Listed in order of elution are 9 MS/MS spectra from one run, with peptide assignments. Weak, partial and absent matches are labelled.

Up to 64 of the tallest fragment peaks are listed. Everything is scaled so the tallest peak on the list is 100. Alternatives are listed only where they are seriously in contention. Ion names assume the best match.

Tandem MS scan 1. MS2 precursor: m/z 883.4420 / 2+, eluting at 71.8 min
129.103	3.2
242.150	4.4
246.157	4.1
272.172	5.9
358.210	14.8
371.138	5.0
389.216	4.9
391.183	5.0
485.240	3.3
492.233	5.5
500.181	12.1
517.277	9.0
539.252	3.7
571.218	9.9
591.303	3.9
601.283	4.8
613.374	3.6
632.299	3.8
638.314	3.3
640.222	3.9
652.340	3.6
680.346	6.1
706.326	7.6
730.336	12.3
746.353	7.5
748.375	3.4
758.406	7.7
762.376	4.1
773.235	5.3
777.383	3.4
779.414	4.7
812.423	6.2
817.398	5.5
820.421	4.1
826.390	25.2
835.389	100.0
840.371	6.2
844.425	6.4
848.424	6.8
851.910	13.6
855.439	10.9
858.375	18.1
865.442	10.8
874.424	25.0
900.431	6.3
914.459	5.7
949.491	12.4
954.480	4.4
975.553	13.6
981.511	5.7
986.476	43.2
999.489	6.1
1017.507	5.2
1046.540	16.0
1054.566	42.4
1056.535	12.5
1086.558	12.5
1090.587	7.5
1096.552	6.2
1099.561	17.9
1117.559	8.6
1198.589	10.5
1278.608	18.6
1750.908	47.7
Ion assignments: [(246.157, "y2"), (517.277, "y5"), (632.299, "y6"), (746.353, "y7"), (1086.558, "y10"), (680.346, "b6"), (779.414, "b7"), (485.240, "y9-H2O 2+"), (762.376, "b7-NH3"), (1117.559, "b10-NH3"), (874.424, "parent-H2O 2+")]
Peptide candidates:
* TDIVNHVLQNN(deam)GVDAR - speculative, 35%

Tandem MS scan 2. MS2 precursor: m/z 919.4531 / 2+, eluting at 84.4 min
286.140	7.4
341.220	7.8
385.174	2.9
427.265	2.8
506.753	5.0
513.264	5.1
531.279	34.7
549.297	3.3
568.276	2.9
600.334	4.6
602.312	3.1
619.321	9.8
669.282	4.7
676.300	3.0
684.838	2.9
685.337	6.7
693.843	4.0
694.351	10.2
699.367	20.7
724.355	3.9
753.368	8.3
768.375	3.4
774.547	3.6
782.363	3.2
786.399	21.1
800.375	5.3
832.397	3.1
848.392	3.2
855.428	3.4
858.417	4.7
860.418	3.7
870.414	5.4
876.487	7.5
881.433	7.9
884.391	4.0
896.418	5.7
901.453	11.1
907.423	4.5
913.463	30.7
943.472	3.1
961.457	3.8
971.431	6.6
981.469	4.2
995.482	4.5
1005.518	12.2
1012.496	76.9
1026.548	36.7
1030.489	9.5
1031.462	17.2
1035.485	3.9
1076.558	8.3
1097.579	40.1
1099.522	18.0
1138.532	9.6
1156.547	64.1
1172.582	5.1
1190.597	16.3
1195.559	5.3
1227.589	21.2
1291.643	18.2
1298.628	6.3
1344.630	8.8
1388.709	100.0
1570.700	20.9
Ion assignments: [(341.220, "y3"), (600.334, "y6"), (876.487, "y8"), (1005.518, "y9"), (1076.558, "y10"), (1190.597, "y11"), (1291.643, "y12"), (1388.709, "y13"), (286.140, "b3"), (832.397, "b8"), (1172.582, "y11-H2O")]
Peptide candidates:
* ADVYPTNAEYLATSPPK as its M+1 isotope - firm, 99%
Chemical formula: C83H125N19O28 | Theoretical neutral mass: 1835.8941 Da | Protein match: EF hand domain-containing protein (BN1205_037670, B6KT39) | Stretches of unproven order: A1-V3, Y10-L11, A12-S14, P15-K17

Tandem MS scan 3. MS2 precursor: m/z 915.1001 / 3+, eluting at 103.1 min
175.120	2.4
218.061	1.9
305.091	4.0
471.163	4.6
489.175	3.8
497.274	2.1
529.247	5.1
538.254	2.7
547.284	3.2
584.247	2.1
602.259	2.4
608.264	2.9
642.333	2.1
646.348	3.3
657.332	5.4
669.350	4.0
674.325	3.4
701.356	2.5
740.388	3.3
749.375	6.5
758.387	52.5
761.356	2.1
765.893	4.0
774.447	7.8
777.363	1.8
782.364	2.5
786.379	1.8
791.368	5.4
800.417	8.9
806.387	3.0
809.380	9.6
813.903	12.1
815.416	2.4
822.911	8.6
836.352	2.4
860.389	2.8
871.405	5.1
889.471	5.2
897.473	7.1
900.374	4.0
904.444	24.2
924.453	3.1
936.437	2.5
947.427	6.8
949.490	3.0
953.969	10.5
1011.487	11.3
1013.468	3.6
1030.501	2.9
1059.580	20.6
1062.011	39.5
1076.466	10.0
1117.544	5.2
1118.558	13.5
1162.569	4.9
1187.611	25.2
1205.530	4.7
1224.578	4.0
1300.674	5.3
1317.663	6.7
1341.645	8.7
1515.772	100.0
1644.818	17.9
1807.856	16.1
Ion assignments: [(175.120, "y1"), (547.284, "y4"), (646.348, "y5"), (774.447, "y6"), (889.471, "y7"), (1059.580, "y9"), (1317.663, "y11"), (1515.772, "y13"), (758.387, "y13 2+"), (1644.818, "y14"), (822.911, "y14 2+"), (1807.856, "y15"), (904.444, "y15 2+"), (953.969, "y16 2+"), (1011.487, "y17 2+"), (1062.011, "y18 2+"), (1118.558, "y19 2+"), (218.061, "b2"), (305.091, "b3"), (836.352, "b8"), (1162.569, "b21 2+"), (701.356, "y12-NH3 2+"), (749.375, "y13-H2O 2+"), (813.903, "y14-H2O 2+"), (489.175, "b5-H2O"), (602.259, "b6-H2O")]
Peptide candidates:
* C(cam)GSTTITDVYEPTEEGLDKVKEDR as its M+1 isotope - firm, 99%
Chemical formula: C114H184N30O46S | Theoretical neutral mass: 2741.2702 Da | Protein match: Alba 1 (BN1205_052050, B9PYK5) | Stretches of unproven order: C1-G2, P12-T13, G16-L17, E22-D23

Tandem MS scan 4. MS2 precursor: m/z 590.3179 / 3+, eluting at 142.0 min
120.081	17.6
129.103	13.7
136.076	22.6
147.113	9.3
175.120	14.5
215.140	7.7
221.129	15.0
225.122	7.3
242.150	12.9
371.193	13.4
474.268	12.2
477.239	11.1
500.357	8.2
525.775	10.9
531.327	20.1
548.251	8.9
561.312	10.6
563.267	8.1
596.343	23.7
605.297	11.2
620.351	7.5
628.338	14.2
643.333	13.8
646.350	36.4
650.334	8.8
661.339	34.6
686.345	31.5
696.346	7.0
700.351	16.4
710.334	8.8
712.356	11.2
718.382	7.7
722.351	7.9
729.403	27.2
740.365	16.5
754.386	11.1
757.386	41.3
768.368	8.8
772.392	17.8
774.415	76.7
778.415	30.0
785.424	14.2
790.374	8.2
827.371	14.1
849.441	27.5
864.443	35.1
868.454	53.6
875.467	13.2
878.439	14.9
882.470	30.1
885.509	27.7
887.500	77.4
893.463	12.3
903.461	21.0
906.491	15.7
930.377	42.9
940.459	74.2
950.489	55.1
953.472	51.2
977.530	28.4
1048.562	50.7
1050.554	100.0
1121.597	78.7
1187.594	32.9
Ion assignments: [(147.113, "y1"), (531.327, "y5"), (646.350, "y6"), (774.415, "y7"), (887.500, "y8"), (1050.554, "y9"), (525.775, "y9 2+"), (1121.597, "y10"), (561.312, "y10 2+"), (242.150, "b2"), (371.193, "b3"), (718.382, "b6"), (129.103, "y1-H2O"), (628.338, "y6-H2O"), (757.386, "y7-NH3"), (225.122, "b2-NH3"), (477.239, "internal EIYA"), (136.076, "immonium Y")]
Peptide candidates:
* IQEIYAYLQDAANKK as its M+1 isotope - firm, 99%
Chemical formula: C80H126N20O25 | Theoretical neutral mass: 1766.9203 Da | Protein match: 26S proteasome regulatory subunit, putative (BN1205_016350, B9PHD3) | Stretches of unproven order: I1-Q2, I4-Y5, A11-K14

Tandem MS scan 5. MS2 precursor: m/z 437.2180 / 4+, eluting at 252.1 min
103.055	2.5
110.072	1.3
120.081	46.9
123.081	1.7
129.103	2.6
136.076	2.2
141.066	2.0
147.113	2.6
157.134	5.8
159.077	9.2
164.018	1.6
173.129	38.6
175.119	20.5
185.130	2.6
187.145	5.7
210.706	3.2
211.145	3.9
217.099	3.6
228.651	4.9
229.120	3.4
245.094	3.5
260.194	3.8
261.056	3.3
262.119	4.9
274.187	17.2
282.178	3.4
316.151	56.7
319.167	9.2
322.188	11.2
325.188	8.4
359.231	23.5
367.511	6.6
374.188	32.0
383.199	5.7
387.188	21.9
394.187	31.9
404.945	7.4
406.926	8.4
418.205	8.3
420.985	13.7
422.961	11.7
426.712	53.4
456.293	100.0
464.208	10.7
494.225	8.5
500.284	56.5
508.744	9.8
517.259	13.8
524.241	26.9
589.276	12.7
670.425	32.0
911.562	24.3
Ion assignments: [(175.119, "y1"), (274.187, "y2"), (524.241, "y4"), (319.167, "y5 2+"), (383.199, "y6 2+"), (426.712, "y7 2+"), (316.151, "b3"), (387.188, "b4"), (374.188, "y6-H2O 2+"), (173.129, "a2"), (211.145, "internal LP"), (229.120, "internal ID"), (262.119, "internal FN"), (120.081, "immonium F")]
Peptide candidates:
* SIDAFNFVSQLPEVR + an aluminium ion in place of three protons (+23.958 Da) (site open) - good, 90%
Protein match: acid phosphatase (BN1205_070530, A0A0F7VDV9)

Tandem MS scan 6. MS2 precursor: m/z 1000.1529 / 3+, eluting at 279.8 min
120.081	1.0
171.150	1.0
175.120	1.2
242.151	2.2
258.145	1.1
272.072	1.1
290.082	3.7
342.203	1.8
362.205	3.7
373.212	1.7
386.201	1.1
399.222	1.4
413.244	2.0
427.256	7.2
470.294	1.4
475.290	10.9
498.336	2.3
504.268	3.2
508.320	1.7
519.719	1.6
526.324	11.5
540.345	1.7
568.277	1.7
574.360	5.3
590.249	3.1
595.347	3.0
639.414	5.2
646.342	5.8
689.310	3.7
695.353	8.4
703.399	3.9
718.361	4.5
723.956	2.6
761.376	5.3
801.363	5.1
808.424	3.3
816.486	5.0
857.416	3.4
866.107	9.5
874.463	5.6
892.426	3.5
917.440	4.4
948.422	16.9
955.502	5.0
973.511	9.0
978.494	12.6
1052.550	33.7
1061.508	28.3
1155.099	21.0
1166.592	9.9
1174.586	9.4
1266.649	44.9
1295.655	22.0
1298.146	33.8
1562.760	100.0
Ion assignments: [(175.120, "y1"), (695.353, "y6"), (808.424, "y7"), (955.502, "y8"), (1052.550, "y9"), (1166.592, "y10"), (1295.655, "y11"), (1298.146, "y23 2+"), (290.082, "b2"), (272.072, "b2-H2O"), (342.203, "internal LEV"), (120.081, "immonium F")]
Peptide candidates:
* EC(cam)IPASGM(ox)LEVELEKENPFLSFSQAR as its M+1 isotope - good, 90%
Chemical formula: C130H205N33O44S2 | Theoretical neutral mass: 2996.4260 Da | Protein match: Glycerol-3-phosphate dehydrogenase (BN1205_049240, B9QNV3) | Stretches of unproven order: E1-C2, P4-K15, S21-A25

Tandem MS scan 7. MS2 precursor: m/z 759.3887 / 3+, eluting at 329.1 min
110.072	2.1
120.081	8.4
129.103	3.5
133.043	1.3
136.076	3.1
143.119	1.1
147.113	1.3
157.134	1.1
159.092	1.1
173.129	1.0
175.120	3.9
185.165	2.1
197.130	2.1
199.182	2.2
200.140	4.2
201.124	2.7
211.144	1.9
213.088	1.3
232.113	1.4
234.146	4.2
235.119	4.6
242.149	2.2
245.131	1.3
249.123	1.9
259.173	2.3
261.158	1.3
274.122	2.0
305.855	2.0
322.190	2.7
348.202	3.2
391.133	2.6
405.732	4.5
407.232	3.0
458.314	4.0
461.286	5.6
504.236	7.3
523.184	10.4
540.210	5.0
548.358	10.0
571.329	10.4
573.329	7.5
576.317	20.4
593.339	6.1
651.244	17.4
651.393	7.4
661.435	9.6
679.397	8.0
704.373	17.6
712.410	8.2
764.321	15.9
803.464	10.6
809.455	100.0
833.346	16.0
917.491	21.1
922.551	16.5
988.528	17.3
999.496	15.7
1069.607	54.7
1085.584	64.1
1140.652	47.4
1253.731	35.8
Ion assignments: [(147.113, "y1"), (234.146, "y2"), (809.455, "y7"), (1069.607, "y9"), (1140.652, "y10"), (1253.731, "y11"), (200.140, "b2"), (523.184, "b5"), (651.244, "b6"), (764.321, "b7"), (129.103, "y1-H2O"), (391.133, "b4-NH3"), (211.144, "internal LP"), (235.119, "internal PH"), (242.149, "internal QL"), (274.122, "internal LC(cam)"), (348.202, "internal LPH"), (461.286, "internal LPHI"), (576.317, "internal PHILD"), (110.072, "immonium H"), (120.081, "immonium F"), (133.043, "immonium C(cam)")]
Peptide candidates:
* KAC(triox)GDQLC(cam)VLAFLPHILDSK - fair, 80%

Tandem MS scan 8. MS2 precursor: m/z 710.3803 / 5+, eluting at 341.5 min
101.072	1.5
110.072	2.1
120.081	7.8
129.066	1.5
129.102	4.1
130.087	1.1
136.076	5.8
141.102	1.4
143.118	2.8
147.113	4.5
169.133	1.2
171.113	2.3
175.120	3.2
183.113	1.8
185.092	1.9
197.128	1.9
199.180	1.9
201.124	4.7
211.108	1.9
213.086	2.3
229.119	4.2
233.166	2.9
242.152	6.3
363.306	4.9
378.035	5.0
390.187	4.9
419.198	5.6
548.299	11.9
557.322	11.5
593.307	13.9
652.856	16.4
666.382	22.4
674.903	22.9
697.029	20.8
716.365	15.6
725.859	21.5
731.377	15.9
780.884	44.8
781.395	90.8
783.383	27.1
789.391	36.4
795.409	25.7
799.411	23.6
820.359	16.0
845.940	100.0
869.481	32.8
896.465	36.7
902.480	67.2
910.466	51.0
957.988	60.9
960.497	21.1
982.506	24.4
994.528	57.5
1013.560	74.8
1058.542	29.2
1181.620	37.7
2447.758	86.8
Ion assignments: [(147.113, "y1"), (789.391, "y14 2+"), (845.940, "y15 2+"), (902.480, "y16 2+"), (229.119, "b2"), (1013.560, "b9"), (1181.620, "b11"), (716.365, "b13 2+"), (129.102, "y1-H2O"), (130.087, "y1-NH3"), (780.884, "y14-NH3 2+"), (957.988, "y17-NH3 2+"), (211.108, "b2-H2O"), (666.382, "b6-H2O"), (201.124, "a2"), (143.118, "internal AV-CO"), (171.113, "internal AV"), (185.092, "internal DP-CO"), (213.086, "internal DP"), (242.152, "internal LQ"), (101.072, "immonium Q"), (120.081, "immonium F"), (136.076, "immonium Y")]
Peptide candidates:
* EVLKDVLTDPAYSALQLLQEDDFDKAAQLAVK as its M+1 isotope - good, 90%
Chemical formula: C159H256N38O53 | Theoretical neutral mass: 3545.8505 Da | Protein match: Succinate--CoA ligase [ADP-forming] subunit beta, mitochondrial (BN1205_093800, A0A0F7V455) | Stretches of unproven order: E1-V2, L3-D9, P10-A11, Y12-S13, A14-Q16, Q19-V31

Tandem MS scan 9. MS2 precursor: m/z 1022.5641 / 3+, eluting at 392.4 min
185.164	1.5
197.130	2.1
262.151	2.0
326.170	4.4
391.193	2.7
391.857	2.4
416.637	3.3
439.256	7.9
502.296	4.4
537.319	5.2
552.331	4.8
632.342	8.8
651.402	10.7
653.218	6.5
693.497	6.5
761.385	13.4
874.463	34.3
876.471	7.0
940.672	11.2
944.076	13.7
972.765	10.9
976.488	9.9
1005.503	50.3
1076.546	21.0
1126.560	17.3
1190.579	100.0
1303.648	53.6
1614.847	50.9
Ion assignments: [(262.151, "y2"), (391.193, "y3"), (632.342, "y5"), (761.385, "y6"), (874.463, "y7"), (1005.503, "y8"), (1076.546, "y9"), (1190.579, "y10"), (1303.648, "y11"), (1614.847, "y14"), (651.402, "b6"), (185.164, "a2"), (197.130, "internal PV"), (326.170, "internal PVE"), (439.256, "internal LPVE")]
Peptide candidates:
* VLPVELIGTEALQSPTLLNAMLEQIESR as its M+1 isotope - good, 90%
Chemical formula: C135H230N34O44S | Theoretical neutral mass: 3063.6526 Da | Protein match: Putative transmembrane protein (BN1205_044900, B9PU35) | Stretches of unproven order: V1-L6, I7-S14, P15-L17, Q24-I25, S27-R28

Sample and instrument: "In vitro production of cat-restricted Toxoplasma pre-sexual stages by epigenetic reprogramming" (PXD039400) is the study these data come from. The study covers Homo sapiens and Toxoplasma gondii RH. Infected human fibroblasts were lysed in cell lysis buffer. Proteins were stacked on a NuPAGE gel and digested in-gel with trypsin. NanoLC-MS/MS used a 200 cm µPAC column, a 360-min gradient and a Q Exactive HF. Experimental condition: strain: RH AP2XII-1 mAID / AP2XI-2 mAID; material: infected human foreskin fibroblast cells; genotype: AP2XII-1 and AP2XI-2 conditional double knockdown (auxin-inducible degron); treatment: indole-3-acetic acid (AP2 depletion); time: 48 h; medium: DMEM with 10% fetal bovine serum. The protease here was trypsin. Which instrument? Q Exactive HF.